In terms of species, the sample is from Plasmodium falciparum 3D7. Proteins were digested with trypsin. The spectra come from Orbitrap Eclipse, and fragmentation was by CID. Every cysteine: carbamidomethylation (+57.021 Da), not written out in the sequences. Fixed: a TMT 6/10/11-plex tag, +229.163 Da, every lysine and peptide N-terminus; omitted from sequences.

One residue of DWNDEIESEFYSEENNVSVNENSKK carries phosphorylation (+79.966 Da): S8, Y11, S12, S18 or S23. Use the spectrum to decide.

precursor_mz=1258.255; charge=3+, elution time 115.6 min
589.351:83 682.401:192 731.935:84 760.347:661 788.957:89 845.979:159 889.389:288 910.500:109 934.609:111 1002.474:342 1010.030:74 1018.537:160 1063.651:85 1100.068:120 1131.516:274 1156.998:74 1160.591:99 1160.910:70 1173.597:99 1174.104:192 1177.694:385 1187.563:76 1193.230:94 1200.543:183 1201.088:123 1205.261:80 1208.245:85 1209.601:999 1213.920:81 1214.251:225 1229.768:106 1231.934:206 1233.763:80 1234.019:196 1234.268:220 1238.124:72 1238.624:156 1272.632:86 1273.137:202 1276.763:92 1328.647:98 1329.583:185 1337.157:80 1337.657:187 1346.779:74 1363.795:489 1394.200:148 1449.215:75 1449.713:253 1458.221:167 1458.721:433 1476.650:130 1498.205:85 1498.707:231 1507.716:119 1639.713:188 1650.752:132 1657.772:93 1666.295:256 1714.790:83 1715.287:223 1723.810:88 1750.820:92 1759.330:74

So it is S8: DWNDEIES[Phospho]EFYSEENNVSVNENSKK. The fragment evidence, y15^2+ at 1100.068, y16^2+ at 1173.597 and y17^2+ at 1238.124, agrees with S8 but not with Y11. The evidence from y14^2+ at 1018.537, y15^2+ at 1100.068 and y16^2+ at 1173.597 fits S8 and not S12. y8^2+ at 682.401, y14^2+ at 1018.537 and y8 at 1363.795 will fit S8 but will not fit S18.

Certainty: almost certain
Identified fragments:
mz,ion
934.61,y4
1063.65,y5
1177.69,y6
589.35,y6^2+
1276.76,y7
1363.80,y8
682.40,y8^2+
731.94,y9^2+
788.96,y10^2+
845.98,y11^2+
910.50,y12^2+
1018.54,y14^2+
1100.07,y15^2+
1173.60,y16^2+
1238.12,y17^2+
1714.79,y24^2+
760.35,b4
889.39,b5
1002.47,b6
1131.52,b7
1346.78,y8-NH3
1010.03,y14-NH3^2+
1272.63,y18-H3PO4^2+
1337.16,y19-H3PO4^2+
1458.22,y21-H3PO4^2+
1498.21,y21-H2O^2+
1498.71,y21-NH3^2+
1200.54,b8-H3PO4
1329.58,b9-H3PO4
1476.65,b10-H3PO4
1639.71,b11-H3PO4
1174.10,y16^2+ M+1
1238.62,y17^2+ M+1
1273.14,y18-H3PO4^2+ M+1
1337.66,y19-H3PO4^2+ M+1
1458.72,y21-H3PO4^2+ M+1
1715.29,y24^2+ M+1